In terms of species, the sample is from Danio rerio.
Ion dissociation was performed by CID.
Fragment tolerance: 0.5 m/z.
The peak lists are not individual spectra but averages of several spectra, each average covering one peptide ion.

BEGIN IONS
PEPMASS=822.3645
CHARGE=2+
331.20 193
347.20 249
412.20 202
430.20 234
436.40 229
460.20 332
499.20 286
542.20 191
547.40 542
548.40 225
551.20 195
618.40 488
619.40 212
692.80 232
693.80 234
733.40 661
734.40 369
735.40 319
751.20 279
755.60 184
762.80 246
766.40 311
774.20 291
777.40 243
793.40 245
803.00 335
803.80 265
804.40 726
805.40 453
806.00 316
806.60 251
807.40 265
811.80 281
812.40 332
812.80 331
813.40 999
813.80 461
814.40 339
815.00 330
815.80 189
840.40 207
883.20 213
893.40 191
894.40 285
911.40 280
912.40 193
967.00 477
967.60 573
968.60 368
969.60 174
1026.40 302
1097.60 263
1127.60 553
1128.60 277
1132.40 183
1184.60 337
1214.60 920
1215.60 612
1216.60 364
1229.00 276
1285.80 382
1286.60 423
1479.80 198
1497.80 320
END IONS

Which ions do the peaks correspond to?
ion	m/z
y3	347.20
y4	460.20
y5	547.40
y6	618.40
y7	733.40
y8	804.40
y9	967.60
y10	1127.60
y11	1214.60
y12	1285.80
y13(2+)	692.80
b5	430.20
b8	840.40
b9	911.40
b10	1026.40
b11	1097.60
b12	1184.60
b15	1497.80
b5-18	412.20
b6-18	499.20
b9-18	893.40
b15-18	1479.80
a4	331.20
prec-18(2+)	813.40
y5 isotope	548.40
y6 isotope	619.40
y7 isotope	734.40
y8 isotope	805.40
b9 isotope	912.40
y9 isotope	968.60
y10 isotope	1128.60
y11 isotope	1215.60

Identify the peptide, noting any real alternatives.
SGDVASC(+57.02)YADASLAEK [99%]

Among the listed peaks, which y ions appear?
y3, y4, y5, y6, y7, y8, y9, y10, y11, y12 and y13.